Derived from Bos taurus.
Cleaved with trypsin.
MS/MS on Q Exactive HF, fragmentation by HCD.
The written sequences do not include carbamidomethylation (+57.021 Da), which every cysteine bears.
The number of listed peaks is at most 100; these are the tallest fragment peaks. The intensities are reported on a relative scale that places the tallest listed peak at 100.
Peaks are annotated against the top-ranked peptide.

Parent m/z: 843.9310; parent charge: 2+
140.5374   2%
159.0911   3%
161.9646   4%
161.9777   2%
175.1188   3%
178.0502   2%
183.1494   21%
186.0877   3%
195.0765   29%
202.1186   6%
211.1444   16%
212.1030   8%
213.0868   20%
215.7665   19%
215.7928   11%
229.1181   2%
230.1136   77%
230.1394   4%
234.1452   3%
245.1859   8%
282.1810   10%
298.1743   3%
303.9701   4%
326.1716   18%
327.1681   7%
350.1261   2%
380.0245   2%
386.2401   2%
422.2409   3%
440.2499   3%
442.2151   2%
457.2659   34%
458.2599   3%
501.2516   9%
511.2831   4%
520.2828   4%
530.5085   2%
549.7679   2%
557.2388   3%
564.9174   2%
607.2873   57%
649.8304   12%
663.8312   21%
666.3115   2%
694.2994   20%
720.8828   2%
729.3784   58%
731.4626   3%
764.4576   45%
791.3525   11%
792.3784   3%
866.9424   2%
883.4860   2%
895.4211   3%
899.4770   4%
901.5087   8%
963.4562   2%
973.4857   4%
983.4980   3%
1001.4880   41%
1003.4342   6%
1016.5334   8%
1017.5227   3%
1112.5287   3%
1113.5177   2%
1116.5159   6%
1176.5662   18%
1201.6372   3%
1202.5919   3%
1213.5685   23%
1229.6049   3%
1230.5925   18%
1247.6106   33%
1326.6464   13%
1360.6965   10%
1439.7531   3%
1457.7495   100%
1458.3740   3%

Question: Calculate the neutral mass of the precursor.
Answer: 1685.847 Da = 2 × (m/z − 1.00728).

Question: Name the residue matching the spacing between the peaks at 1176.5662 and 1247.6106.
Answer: The separation is 71.0444, consistent with alanine (A) at residue mass 71.0371.

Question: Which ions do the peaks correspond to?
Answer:
y2 +IL: 245.1859
y4 +PD: 457.2659
y7 +PPL: 764.4576
y8 +H: 901.5087
y9 +D: 1016.5334
y10 +C: 1176.5662
y11 +A: 1247.6106
y12 +L: 1360.6965
y13 +P: 1457.7495
y13++: 729.3784
b2 +TQ: 230.1136
b3 +P: 327.1681
b4 +L: 440.2499
b5 +A: 511.2831
b11: 1230.5925
y11-H2O: 1229.6049
y13-H2O: 1439.7531
b2-H2O: 212.1030
b2-NH3: 213.0868
b4-H2O: 422.2409
b9-NH3: 1003.4342
b11-NH3: 1213.5685
b11-NH3++: 607.2873
a2: 202.1186
a11: 1202.5919
int. PL-CO: 183.1494
int. PL: 211.1444
int. DI: 229.1181
int. PLA: 282.1810
int. LPD: 326.1716
int. PLAC: 442.2151
int. PLACD: 557.2388
int. PLACDH: 694.2994

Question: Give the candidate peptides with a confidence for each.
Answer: TQPLACDHPPLPDIL
ID confidence: 99%

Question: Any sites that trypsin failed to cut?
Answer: It has none.

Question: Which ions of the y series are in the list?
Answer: y2, y4, y7, y8, y9, y10, y11, y12 and y13.